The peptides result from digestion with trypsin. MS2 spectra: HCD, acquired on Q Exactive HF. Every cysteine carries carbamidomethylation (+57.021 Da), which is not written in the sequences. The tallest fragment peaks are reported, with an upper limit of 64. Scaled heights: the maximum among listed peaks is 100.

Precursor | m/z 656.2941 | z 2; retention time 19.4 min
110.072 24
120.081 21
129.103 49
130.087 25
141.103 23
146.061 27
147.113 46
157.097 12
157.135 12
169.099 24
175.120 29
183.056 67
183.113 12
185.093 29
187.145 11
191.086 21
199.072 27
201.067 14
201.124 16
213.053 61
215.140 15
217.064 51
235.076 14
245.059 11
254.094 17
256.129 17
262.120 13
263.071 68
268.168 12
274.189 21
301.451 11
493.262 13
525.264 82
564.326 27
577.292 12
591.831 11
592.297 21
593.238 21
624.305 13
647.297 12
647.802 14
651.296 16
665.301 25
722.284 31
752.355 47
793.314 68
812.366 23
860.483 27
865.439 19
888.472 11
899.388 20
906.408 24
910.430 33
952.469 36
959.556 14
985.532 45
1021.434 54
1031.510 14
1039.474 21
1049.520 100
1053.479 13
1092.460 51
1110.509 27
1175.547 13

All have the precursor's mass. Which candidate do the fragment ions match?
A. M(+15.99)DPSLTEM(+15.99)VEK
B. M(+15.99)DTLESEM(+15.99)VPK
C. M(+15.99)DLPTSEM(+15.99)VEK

Answer: A
Matched b and y ions by option: 8 for A, 4 for B and 5 for C.

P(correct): 0.99
Assignments:
m/z 129.103: y1-H2O
m/z 130.087: y1-NH3
m/z 147.113: y1
m/z 199.072: b2-CH4SO
m/z 235.076: a2
m/z 245.059: b2-H2O
m/z 263.071: b2
m/z 493.262: y9-CH4SO 2+
m/z 525.264: y9 2+
m/z 647.297: prec-H2O 2+
m/z 647.802: prec-H2O 2+ isotope
m/z 651.296: y5
m/z 752.355: y6
m/z 865.439: y7
m/z 888.472: y8-CH4SO
m/z 952.469: y8
m/z 1031.510: y9-H2O
m/z 1049.520: y9